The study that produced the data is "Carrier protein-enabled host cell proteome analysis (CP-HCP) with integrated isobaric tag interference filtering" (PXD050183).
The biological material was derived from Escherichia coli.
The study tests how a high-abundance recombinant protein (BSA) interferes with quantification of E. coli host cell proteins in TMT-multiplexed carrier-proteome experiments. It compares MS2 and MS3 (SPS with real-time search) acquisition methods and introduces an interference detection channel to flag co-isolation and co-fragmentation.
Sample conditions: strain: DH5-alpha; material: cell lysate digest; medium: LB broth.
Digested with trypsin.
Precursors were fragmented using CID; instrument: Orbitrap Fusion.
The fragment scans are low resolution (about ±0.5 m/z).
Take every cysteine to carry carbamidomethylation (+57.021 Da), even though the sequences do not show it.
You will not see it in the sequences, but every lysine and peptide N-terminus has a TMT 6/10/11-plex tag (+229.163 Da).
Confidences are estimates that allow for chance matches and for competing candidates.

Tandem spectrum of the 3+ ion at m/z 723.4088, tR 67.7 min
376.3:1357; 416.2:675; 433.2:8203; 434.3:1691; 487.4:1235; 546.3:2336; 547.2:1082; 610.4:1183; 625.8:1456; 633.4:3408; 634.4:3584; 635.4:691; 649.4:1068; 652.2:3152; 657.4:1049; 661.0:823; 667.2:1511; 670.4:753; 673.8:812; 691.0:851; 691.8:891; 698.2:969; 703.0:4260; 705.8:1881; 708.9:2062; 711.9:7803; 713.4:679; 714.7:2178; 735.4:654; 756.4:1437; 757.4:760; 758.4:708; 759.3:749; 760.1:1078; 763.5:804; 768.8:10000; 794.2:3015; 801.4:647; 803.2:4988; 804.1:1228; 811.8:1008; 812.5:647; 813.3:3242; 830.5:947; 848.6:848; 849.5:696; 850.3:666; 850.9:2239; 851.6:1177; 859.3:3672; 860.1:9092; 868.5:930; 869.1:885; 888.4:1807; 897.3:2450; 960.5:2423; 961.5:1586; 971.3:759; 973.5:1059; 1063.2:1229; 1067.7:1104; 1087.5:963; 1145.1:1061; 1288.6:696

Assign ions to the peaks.
376.3 -> y1 +K | 433.2 -> y2 +G | 546.3 -> y3 +L | 633.4 -> y4 +S | 848.6 -> y6 +NT | 657.4 -> b5 | 813.3 -> b7 +VG | 960.5 -> b8 +F | 625.8 -> b11 2+ +SDS | 661.0 -> b12 2+ +A | 768.8 -> b14 2+ +NT | 811.8 -> b15 2+ +S | 868.5 -> b16 2+ +L | 416.2 -> y2-NH3 | 830.5 -> y6-H2O | 708.9 -> b13-H2O 2+ | 759.3 -> b14-H2O 2+ | 803.2 -> b15-H2O 2+ | 859.3 -> b16-H2O 2+ | 756.4 -> b6 or y13 2+ | 434.3 -> y2 13C | 547.2 -> y3 13C | 961.5 -> b8 13C

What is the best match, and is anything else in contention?
LGASVVGFSDSANTSLGK (prob. 0.99)

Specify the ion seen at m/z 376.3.
m/z 376.3 is labelled y1, which refers to the last residue (K), charge 1+.

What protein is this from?
Aspartate carbamoyltransferase catalytic subunit (pyrB, P0A788), residues 67 to 84.

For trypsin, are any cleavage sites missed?
No.

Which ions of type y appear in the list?
y1, y2, y3, y4 and y6.